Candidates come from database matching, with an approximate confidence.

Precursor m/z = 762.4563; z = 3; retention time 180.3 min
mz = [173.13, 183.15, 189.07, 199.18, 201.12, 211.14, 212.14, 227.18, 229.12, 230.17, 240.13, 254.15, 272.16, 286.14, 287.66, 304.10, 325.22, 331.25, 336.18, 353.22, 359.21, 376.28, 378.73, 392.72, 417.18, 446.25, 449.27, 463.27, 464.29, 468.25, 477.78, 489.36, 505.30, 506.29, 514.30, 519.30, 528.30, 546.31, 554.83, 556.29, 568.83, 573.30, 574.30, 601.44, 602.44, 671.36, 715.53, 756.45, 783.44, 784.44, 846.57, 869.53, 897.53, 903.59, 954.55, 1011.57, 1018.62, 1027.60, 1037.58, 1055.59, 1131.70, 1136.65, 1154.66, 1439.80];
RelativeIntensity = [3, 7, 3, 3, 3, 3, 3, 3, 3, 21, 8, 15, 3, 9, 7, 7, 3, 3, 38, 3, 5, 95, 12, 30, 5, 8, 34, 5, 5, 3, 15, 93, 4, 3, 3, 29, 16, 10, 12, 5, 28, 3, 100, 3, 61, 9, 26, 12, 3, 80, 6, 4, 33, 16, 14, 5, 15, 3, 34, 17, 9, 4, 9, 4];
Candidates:
#1 [+229.1629]-ESQPLLGTVIDGMLLLK[+229.1629]: 99%
PTMs: a TMT 6/10/11-plex tag on the N-terminus and a TMT 6/10/11-plex tag on K17; Share of listed intensity explained: 73%; Bond coverage: 16 of 16; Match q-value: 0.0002; Protein: Liver carboxylesterase 1 (CES1, P23141); Residues: 314-330; Taxon: Homo sapiens; Observed mass: 2284.347 Da
Peak annotations:
- 173.13: int TV-28
- 183.15: int PL-28
- 189.07: int GM
- 199.18: int LL-28
- 201.12: int TV
- 211.14: int PL
- 227.18: int LL
- 229.12: int ID
- 230.17: tag ion
- 254.15: int LGT-18
- 272.16: int LGT
- 286.14: int IDG
- 304.10: int DGM
- 359.21: b1
- 376.28: y1
- 417.18: int IDGM
- 446.25: b2
- 489.36: y2
- 546.31: a3
- 556.29: b3-18
- 574.30: b3
- 602.44: y3
- 671.36: b4
- 715.53: y4
- 756.45: a5
- 784.44: b5
- 846.57: y5
- 869.53: a6
- 897.53: b6
- 903.59: y6
- 954.55: b7
- 1018.62: y7
- 1027.60: a8
- 1037.58: b8-18
- 1055.59: b8
- 1131.70: y8
- 1136.65: b9-18
- 1154.66: b9
- 1439.80: b12

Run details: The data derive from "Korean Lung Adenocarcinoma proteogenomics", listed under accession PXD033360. The analysed material came from Homo sapiens. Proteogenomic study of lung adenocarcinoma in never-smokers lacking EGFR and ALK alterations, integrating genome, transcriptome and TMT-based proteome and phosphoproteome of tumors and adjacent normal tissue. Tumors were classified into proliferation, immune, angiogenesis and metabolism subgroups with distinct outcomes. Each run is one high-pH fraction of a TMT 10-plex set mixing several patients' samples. Sample conditions: material: lung tissue; clinical group: never-smoker lung adenocarcinoma without EGFR or ALK alteration; extract: tryptic peptides, high-pH reversed-phase fraction, global proteome; fraction: 16. The digestion used trypsin. Tandem mass spectra were obtained on Q Exactive by means of HCD fragmentation.